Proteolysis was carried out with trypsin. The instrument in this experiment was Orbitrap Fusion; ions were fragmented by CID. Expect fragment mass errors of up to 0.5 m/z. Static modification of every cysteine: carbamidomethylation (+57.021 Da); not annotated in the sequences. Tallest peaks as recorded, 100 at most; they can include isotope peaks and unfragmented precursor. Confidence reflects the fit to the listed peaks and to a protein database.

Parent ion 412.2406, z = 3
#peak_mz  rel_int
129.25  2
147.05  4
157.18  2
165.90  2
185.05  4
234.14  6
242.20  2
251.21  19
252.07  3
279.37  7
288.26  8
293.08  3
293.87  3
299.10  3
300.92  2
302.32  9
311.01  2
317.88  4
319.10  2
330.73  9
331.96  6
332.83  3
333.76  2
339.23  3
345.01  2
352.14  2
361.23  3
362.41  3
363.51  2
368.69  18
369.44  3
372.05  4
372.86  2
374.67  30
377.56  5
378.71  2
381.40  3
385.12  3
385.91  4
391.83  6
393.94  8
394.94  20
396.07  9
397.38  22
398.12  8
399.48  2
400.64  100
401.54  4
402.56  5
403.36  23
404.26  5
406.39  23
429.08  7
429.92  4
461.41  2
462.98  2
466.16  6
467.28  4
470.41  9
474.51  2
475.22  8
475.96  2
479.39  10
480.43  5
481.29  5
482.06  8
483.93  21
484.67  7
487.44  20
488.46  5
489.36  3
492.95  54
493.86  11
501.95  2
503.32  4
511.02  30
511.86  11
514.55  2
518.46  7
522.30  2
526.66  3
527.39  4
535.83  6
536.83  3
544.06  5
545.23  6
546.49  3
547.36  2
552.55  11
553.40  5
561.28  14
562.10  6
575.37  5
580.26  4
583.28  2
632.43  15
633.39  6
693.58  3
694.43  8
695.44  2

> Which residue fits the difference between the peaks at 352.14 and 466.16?
The spacing of 114.02 matches asparagine (N), whose residue mass is 114.04.

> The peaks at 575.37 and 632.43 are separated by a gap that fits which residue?
The residue mass of glycine (G) is 57.02, which matches the gap of 57.06.

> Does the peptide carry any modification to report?
No, nothing to report.

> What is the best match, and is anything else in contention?
LHTNHGTITLK [firm]

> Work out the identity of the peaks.
147.05 → y1
251.21 → b2
288.26 → y5++
302.32 → b5++
330.73 → b6++
352.14 → b3
361.23 → y3
374.67 → y10+++
406.39 → precursor-H2O+++
466.16 → b4
479.39 → b9-H2O++
483.93 → y9-H2O++
492.95 → y9++
561.28 → y10++
575.37 → y5
632.43 → y6
633.39 → y6 iso1

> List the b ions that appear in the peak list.
b2, b3, b4, b5 and b6.

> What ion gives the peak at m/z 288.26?
The ion at m/z 288.26 is y5++, corresponding to the last 5 residues (TITLK), charge 2+.

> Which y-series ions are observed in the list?
y1, y3, y5, y6, y9 and y10.

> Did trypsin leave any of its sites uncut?
No missed sites.